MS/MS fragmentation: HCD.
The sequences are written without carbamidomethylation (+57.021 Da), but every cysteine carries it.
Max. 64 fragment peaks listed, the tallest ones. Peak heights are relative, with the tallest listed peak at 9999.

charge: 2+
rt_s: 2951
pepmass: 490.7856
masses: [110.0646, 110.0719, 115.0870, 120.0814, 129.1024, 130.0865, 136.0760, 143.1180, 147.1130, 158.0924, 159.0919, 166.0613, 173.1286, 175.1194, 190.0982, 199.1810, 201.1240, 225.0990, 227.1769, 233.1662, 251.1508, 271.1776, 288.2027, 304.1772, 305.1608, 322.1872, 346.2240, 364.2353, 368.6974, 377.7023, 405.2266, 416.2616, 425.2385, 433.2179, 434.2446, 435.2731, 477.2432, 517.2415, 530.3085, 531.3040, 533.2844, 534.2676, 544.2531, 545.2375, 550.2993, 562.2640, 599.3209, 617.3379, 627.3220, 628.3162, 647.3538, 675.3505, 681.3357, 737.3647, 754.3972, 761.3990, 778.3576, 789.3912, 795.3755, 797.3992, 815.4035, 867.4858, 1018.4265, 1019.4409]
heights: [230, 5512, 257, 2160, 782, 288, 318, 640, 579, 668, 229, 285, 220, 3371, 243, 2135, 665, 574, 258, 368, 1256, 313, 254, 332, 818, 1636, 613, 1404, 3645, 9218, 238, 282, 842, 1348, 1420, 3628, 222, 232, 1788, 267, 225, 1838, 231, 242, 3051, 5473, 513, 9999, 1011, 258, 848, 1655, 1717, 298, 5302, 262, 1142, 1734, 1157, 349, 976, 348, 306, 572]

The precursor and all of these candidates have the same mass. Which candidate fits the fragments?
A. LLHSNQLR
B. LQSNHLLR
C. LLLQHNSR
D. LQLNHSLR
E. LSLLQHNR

Option A: LLHSNQLR. Matched b and y fragment ions: 11 for A, 4 for B, 6 for C, 4 for D and 4 for E.

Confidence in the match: 99%
Fragment ions:
m/z 175.12: y1+
m/z 288.20: y2+
m/z 416.26: y3+
m/z 530.31: y4+
m/z 617.34: y5+
m/z 754.40: y6+
m/z 377.70: y6++
m/z 867.49: y7+
m/z 434.24: y7++
m/z 227.18: b2+
m/z 364.24: b3+
m/z 158.09: y1-NH3+
m/z 271.18: y2-NH3+
m/z 737.36: y6-NH3+
m/z 368.70: y6-H2O++
m/z 425.24: y7-H2O++
m/z 346.22: b3-H2O+
m/z 199.18: a2+
m/z 225.10: int HS
m/z 251.15: int LH
m/z 110.07: imm(H)